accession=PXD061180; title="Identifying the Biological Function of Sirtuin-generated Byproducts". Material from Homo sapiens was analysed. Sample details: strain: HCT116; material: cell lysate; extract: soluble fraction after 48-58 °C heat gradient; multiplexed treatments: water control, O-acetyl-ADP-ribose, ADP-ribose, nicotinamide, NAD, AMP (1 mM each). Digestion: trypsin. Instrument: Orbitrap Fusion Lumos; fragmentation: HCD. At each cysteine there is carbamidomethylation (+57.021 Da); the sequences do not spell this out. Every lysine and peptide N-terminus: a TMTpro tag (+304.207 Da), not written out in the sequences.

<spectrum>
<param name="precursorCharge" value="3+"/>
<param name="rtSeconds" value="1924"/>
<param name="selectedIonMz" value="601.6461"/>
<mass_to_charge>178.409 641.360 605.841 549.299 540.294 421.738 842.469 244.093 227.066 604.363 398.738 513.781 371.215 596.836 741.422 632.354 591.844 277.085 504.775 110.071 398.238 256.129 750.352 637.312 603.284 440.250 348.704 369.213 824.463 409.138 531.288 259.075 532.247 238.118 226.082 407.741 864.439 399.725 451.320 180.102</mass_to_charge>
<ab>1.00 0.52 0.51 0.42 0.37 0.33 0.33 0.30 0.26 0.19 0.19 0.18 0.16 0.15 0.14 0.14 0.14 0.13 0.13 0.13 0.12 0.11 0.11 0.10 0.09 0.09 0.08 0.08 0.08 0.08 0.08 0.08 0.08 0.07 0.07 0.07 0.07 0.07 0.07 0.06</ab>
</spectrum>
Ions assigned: y3 at 409.138, b3 at 604.363, b4 at 741.422, b4++ at 371.215, b5 at 842.469, b5++ at 421.738, b7++ at 513.781, b8++ at 549.299, b9++ at 605.841, b10++ at 641.360, y2-H2O at 244.093, b5-H2O at 824.463, b7-H2O++ at 504.775, b8-H2O++ at 540.294, b9-H2O++ at 596.836, b10-H2O++ at 632.354, int. PSA-H2O at 238.118, int. PSA at 256.129, int. M[Oxidation]E-H2O at 259.075, int. M[Oxidation]E at 277.085, int. PSAL at 369.213, int. PSALA at 440.250, imm H at 110.071
Likeliest peptide: IGEHTPSALAIM[Oxidation]EN
Conf.: very high, 99%
Modifications: oxidation on M12
Molecular formula: C71[13C]7H128N18[15N]2O26S
Calculated mass: 1801.9205 Da
Mass error: -2.2 ppm
Intensity explained: 64%
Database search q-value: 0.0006
Protein's organism: Homo sapiens
Specificity: one end was not made by the enzyme